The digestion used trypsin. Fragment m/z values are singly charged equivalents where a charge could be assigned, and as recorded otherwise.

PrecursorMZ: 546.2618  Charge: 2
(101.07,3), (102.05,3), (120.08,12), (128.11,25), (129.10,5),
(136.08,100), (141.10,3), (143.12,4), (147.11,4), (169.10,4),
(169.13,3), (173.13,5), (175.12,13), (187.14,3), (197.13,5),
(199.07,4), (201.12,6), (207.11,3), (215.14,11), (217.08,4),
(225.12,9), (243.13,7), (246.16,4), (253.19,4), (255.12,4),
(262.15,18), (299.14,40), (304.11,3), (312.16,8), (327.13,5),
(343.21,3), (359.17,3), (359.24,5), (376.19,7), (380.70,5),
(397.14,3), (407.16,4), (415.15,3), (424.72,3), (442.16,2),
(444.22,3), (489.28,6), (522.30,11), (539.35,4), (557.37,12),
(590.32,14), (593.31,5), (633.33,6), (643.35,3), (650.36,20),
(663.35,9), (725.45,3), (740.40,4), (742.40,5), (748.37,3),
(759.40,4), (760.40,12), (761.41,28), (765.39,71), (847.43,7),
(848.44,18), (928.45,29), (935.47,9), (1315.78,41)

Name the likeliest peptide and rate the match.
* YYDQYIAR | almost certain

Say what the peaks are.
- immonium Q, 101.07
- immonium Y, 136.08
- y1, 175.12
- y2, 246.16
- a2, 299.14
- b2, 327.13
- y3, 359.24
- internal YDQ, 407.16
- b3, 442.16
- y4, 522.30
- y5-NH3, 633.33
- y5, 650.36
- y6-NH3, 748.37
- y6, 765.39
- y7, 928.45

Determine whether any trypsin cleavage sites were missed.
No missed cleavages.

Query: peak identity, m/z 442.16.
The m/z 442.16 peak is b3, meaning the first 3 residues (YYD), charge 1+.

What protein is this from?
Protein FLUORESCENT IN BLUE LIGHT, chloroplastic-like isoform X1 (LOC104225102, A0A1U7WLM6, Nicotiana sylvestris), residues 272 to 279 (other genes whose proteins hold it: 2).

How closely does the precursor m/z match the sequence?
Computed m/z 546.2615, giving +0.6 ppm error.